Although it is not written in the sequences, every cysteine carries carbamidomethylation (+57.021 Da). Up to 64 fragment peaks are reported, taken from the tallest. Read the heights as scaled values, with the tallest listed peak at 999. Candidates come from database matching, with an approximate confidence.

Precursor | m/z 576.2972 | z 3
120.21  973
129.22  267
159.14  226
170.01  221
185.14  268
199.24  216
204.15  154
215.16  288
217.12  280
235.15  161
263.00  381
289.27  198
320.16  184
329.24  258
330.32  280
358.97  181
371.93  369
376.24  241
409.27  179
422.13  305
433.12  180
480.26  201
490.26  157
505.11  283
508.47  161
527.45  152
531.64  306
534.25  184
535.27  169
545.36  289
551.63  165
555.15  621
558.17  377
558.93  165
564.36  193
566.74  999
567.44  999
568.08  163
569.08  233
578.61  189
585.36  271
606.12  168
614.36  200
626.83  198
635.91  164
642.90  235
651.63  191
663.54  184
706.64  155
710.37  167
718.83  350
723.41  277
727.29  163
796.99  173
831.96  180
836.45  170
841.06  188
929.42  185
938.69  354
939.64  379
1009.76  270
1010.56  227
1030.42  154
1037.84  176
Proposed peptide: FDGGVELAGSASPHVVGK
How sure: confident, 99%
PTMs: none; Precursor error: +0.7 ppm; Explained intensity: 18%; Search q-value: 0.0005; Residues whose order the peaks leave open: F1-G3, G4-V5, E6-L7, G9-A11, S12-H14, G17-K18
Peak annotations: 120.21 is F immonium, 129.22 is y1-H2O, 204.15 is y2, 320.16 is b3, 626.83 is y13++, 663.54 is b14++, 706.64 is y7-NH3, 723.41 is y7, 938.69 is y10, 1009.76 is y11

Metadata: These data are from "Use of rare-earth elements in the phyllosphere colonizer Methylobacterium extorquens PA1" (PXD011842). Source species: Methylorubrum extorquens PA1. Conditions of this sample: strain: PA1; material: bacterial cells; setting: in planta (Arabidopsis thaliana phyllosphere). Digested with trypsin. Which instrument and fragmentation? Orbitrap Fusion and HCD. The fragment scans are low resolution (about ±0.5 m/z).